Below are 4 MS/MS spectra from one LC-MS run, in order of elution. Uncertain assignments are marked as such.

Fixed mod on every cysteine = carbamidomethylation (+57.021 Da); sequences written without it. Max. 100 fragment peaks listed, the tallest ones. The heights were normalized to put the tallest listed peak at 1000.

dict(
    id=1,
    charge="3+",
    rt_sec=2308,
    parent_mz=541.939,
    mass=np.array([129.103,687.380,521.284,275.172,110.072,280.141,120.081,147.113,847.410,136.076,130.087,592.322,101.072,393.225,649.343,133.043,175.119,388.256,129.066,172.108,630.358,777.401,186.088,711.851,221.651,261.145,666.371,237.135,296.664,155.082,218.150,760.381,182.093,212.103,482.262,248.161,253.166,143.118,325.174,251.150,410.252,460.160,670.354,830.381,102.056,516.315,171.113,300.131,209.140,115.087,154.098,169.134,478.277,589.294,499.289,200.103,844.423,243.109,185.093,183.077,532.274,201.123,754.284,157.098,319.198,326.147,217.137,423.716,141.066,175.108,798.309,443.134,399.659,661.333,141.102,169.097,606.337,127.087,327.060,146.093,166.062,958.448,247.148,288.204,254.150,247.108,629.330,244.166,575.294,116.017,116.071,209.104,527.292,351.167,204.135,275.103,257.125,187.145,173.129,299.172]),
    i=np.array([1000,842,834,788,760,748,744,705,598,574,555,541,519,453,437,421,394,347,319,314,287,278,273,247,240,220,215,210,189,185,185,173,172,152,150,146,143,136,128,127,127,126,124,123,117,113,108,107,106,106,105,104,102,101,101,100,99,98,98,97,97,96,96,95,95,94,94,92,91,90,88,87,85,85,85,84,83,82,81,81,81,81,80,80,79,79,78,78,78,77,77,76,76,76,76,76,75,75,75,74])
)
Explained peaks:
y1 147.113
y2 218.150
y3 275.172
y4 388.256
y5 516.315
y6 630.358
y7 687.380
y8 847.410
b2 280.141
b3 393.225
b4 521.284
b4^2+ 261.145
b5 592.322
b5^2+ 296.664
b6 649.343
b6^2+ 325.174
b7 777.401
y1-18 129.103
y1-17 130.087
y2-17 201.123
y5-17 499.289
y7-17 670.354
y8-17 830.381
y9-17 958.448
b5-17 575.294
b7-17 760.381
a1 115.087
internal-AG 129.066
internal-IG-28 143.118
internal-IG 171.113
internal-QA-28 172.108
internal-GQ 186.088
internal-QA 200.103
internal-NQ 243.109
internal-HL 251.150
internal-QAG 257.125
internal-QIG 299.172
internal-GNQ 300.131
internal-QCGN 460.160
immonium Q 101.072
immonium H 110.072
immonium C(cam) 133.043
Candidates, best first:
#1 [+43.0058]-VHLQAGQCGNQIGAK (confidence 50%)
#2 [+43.0058]-VHIQAGQCGNQIGAK (confidence 50%)
Leucine and isoleucine cannot be told apart here.

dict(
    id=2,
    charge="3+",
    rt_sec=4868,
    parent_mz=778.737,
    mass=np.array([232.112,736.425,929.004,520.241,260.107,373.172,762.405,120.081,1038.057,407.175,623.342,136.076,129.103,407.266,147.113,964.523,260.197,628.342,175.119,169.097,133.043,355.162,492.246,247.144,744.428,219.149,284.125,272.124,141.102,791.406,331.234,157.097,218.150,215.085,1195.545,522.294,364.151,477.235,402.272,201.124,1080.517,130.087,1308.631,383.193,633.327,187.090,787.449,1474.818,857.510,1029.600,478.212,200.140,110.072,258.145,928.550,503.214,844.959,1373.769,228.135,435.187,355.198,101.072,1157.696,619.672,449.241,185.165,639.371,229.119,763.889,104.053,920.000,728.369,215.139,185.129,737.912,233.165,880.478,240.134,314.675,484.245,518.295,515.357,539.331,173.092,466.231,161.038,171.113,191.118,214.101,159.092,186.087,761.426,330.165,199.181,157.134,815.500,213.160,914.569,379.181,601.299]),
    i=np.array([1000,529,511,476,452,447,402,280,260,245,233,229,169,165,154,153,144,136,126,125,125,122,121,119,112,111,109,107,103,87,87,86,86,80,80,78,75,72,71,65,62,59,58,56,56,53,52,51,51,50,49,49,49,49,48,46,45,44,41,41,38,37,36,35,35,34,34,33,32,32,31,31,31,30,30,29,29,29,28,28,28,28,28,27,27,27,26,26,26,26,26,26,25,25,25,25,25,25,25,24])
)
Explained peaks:
y1 147.113
y2 218.150
y3 331.234
y4 402.272
y5 515.357
y8 815.500
y9 914.569
y10 1029.600
y11 1157.696
y13 1373.769
y14 1474.818
y14^2+ 737.912
y15^2+ 787.449
y16^2+ 844.959
y17^2+ 880.478
y18^2+ 929.004
y19^2+ 964.523
y20^2+ 1038.057
b2 260.107
b3 407.175
b4 478.212
y1-18 129.103
y1-17 130.087
y2-18 200.140
y2-17 201.124
y18-18^2+ 920.000
a1 133.043
a2 232.112
a3 379.181
internal-APA 240.134
internal-PAD 284.125
internal-APAD 355.162
internal-EKD 373.172
internal-PADV 383.193
internal-PADVT 484.245
immonium Q 101.072
immonium F 120.081
Candidates, best first:
#1 CVFAPADVTSEKDVQTALALAK (confidence 99%)

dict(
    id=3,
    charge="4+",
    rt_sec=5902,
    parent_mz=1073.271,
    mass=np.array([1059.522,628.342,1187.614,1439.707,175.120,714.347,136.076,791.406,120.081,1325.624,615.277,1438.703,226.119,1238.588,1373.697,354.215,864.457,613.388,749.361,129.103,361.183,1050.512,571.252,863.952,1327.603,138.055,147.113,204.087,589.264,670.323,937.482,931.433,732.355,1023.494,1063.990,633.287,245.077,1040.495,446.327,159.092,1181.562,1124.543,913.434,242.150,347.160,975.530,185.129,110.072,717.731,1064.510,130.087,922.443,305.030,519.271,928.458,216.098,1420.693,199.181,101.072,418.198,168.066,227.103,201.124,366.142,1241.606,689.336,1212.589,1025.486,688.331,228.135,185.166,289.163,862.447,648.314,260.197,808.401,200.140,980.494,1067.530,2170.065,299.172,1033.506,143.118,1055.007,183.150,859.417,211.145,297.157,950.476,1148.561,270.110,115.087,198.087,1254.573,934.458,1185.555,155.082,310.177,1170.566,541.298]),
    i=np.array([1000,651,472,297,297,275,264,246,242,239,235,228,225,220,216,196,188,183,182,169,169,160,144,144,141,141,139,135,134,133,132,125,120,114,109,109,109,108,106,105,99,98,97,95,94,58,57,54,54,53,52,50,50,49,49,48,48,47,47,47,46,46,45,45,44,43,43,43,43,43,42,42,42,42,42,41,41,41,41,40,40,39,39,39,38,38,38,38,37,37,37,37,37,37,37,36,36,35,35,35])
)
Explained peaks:
y1 175.120
y3 361.183
y6 628.342
y7 791.406
y8 922.443
y9 1023.494
y10 1124.543
y11 1181.562
y12 1238.588
y13 1325.624
y14 1438.703
y14-18 1420.693
internal-GGT-18 198.087
internal-GGT 216.098
internal-GIA 242.150
immonium H 110.072
immonium F 120.081
immonium Y 136.076
y14 isotope 1439.707
Candidates, best first:
#1 HETTFNSIMKCDVDIRKDLYANTVLSGGTTMYPGIADR (confidence 90%)

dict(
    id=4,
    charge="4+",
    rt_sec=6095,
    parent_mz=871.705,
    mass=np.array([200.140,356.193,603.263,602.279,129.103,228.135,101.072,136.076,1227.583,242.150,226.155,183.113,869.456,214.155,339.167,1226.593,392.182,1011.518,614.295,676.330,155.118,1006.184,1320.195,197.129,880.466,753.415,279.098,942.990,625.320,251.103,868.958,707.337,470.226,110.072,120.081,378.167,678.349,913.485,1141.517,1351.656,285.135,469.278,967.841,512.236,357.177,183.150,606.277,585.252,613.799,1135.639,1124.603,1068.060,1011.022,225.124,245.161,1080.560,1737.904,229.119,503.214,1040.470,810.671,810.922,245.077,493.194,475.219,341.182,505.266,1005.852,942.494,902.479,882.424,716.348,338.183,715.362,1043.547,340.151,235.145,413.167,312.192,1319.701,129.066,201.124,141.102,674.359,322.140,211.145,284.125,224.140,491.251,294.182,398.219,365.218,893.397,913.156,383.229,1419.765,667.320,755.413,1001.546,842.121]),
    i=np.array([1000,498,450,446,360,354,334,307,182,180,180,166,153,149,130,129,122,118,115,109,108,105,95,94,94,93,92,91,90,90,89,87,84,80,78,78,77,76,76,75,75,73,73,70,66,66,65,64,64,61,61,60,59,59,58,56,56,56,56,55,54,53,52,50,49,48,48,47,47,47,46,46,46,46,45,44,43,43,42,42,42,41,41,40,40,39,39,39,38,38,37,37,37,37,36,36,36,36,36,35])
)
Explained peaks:
y5 602.279
y6 715.362
y11 1226.593
y11^2+ 613.799
y16^2+ 868.958
y17^2+ 942.494
y18^2+ 1011.022
y23^2+ 1319.701
y24^3+ 913.156
y26^3+ 1005.852
y27^3+ 1043.547
b2 228.135
b3 356.193
b4 469.278
b19^3+ 753.415
y2-17 245.077
y5-17 585.252
b3-18 338.183
b3-17 339.167
a2 200.140
internal-PGE 284.125
internal-PKD 341.182
internal-QLD 357.177
internal-DYV 378.167
internal-PVSV 383.229
internal-LDY 392.182
internal-IHF 398.219
internal-PGEE 413.167
internal-PKDE 470.226
internal-LDYV 491.251
internal-DYVD 493.194
internal-DLYL 505.266
internal-PGEEV 512.236
internal-PGEEVI 625.320
immonium Q 101.072
immonium H 110.072
immonium F 120.081
immonium Y 136.076
y16^2+ isotope 869.456
y24^3+ isotope 913.485
y17^2+ isotope 942.990
y26^3+ isotope 1006.184
y18^2+ isotope 1011.518
y23^2+ isotope 1320.195
Candidates, best first:
#1 NLQLDYVDLYLIHFPVSVKPGEEVIPKDEN (confidence 90%)

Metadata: The sample was sourced from Homo sapiens. Recorded for this sample: material: bladder tissue; method: LC-MS/MS, Q Exactive HF. How were the ions fragmented? By HCD.